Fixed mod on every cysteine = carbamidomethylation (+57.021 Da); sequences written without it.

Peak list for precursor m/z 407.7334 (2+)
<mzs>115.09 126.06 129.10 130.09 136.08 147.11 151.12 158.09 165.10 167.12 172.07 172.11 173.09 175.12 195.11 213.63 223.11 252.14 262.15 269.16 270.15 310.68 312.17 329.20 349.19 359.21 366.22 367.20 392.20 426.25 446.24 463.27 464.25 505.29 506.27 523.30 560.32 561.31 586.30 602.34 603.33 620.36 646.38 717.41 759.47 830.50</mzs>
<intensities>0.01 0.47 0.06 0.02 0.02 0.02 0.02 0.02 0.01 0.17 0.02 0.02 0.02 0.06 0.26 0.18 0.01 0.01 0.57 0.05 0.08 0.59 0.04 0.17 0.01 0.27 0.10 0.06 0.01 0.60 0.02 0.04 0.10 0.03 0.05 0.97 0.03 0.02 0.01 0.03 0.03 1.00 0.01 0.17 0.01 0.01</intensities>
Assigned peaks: 158.09 is y1-17, 167.12 is a2, 175.12 is y1, 195.11 is b2, 213.63 is y4^2, 252.14 is int(PPG), 262.15 is y5^2, 310.68 is y6^2, 312.17 is y3-17, 329.20 is y3, 349.19 is int(PPPG), 359.21 is y7^2, 426.25 is y4, 446.24 is int(PPPPG), 506.27 is y5-17, 523.30 is y5, 603.33 is y6-17, 620.36 is y6, 717.41 is y7
Assignment: PPPPPPGR
ID confidence: firm
Other contenders: none in contention
PTMs: none
Calculated monoisotopic mass: 813.4497 Da
Mass error: +3.1 ppm
Explained intensity: 80%
Bond coverage: 6 of 7
Neutral mass: 813.452 Da
Order taken from the database: P6-G7

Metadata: The sample derives from Homo sapiens. Fragmentation technique: HCD.